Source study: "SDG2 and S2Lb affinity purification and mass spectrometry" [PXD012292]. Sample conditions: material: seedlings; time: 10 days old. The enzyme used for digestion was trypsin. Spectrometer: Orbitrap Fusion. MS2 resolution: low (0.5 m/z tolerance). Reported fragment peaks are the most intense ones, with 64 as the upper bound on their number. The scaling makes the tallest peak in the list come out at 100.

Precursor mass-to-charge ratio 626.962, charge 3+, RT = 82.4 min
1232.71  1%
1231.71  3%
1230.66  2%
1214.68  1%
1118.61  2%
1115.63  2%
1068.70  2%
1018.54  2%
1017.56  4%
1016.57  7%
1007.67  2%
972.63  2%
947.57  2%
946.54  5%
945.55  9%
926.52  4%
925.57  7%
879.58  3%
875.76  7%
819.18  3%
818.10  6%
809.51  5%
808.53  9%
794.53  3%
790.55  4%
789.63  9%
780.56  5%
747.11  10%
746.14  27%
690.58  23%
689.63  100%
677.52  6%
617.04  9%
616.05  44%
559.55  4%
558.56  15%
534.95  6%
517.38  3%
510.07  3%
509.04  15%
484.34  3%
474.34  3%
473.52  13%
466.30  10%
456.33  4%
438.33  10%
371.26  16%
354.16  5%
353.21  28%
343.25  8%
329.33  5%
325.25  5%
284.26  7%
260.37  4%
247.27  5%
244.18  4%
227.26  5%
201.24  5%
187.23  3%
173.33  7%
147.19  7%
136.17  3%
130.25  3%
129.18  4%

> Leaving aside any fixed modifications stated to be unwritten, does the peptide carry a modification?
Yes. Present: oxidation on M4 and carbamidomethylation on C6.

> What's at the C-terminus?
Lysine, i.e. K.

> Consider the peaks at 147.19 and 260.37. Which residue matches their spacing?
Measured gap 113.18 versus residue mass 113.08: a match to leucine or isoleucine (L/I).

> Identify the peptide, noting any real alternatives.
1. EDEM[+15.9949]HC[+57.0215]LVSGANFLLK, 0.95

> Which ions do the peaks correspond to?
y1 (147.19), y2 (260.37), y3^2+ (187.23), y6^2+ (353.21), y15^2+ (875.76), y1-18 (129.18), b7^2+ or y9-17^2+ (466.30)

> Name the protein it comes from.
Pantothenate kinase 2 (PANK2, Q8L5Y9), residues 199 to 214; it is shared, with other genes numbering 1.

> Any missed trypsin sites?
None.

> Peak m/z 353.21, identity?
m/z 353.21 is assigned as y6^2+, that is, the last 6 residues (ANFLLK), charge 2+.

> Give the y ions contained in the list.
y1, y2, y3, y6 and y15.